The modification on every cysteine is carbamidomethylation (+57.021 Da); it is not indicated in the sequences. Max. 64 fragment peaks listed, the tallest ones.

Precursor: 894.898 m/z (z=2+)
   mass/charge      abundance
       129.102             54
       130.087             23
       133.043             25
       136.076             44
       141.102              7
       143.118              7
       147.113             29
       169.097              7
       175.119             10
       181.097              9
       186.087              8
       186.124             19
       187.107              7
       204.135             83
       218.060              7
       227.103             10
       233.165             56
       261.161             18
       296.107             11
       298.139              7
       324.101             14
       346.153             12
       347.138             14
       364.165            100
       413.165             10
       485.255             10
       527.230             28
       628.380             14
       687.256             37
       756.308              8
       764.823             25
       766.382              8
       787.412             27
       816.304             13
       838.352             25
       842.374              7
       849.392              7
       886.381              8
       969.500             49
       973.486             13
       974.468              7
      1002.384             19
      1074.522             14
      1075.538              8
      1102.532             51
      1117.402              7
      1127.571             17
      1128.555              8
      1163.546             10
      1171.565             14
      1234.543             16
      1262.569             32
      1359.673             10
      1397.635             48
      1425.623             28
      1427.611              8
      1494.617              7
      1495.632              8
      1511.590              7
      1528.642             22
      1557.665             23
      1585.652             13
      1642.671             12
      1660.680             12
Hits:
  IFGPTRDWECYCGK 99%
Modified residues: only the fixed ones; Calculated mass: 1787.7760 Da; Bonds covered: 10 of 13; From protein: DNA-directed RNA polymerase subunit beta' (rpoC, A0ABY6I9X6); Species: Streptomyces peucetius; Neutral mass: 1787.781 Da; Order not fixed by the main ion series: G3-R6
Fragment annotation: y1-H2O at 129.102, y1-NH3 at 130.087, immonium C(cam) at 133.043, immonium Y at 136.076, y1 at 147.113, y2-H2O at 186.124, y2-NH3 at 187.107, y2 at 204.135, int(CG) at 218.060, a2 at 233.165, b2 at 261.161, int(CY-CO) at 296.107, int(CY) at 324.101, y3-H2O at 346.153, y3-NH3 at 347.138, y3 at 364.165, y4 at 527.230, y5 at 687.256, y12-NH3²⁺ at 756.308, y12²⁺ at 764.823, b7 at 787.412, y6 at 816.304, y13²⁺ at 838.352, p-NH3²⁺ at 886.381, b8 at 973.486, y7 at 1002.384, b9 at 1102.532, y8 at 1117.402, b10 at 1262.569, a11 at 1397.635, b11 at 1425.623, y12-NH3 at 1511.590, y12 at 1528.642, a12 at 1557.665, b12 at 1585.652, b13 at 1642.671

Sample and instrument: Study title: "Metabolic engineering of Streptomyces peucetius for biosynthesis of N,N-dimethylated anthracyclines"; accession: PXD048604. Sample organism: Streptomyces peucetius subsp. caesius. Enzyme used for proteolysis: trypsin. The fragmentation method was HCD, and the measurements were made on Q Exactive HF.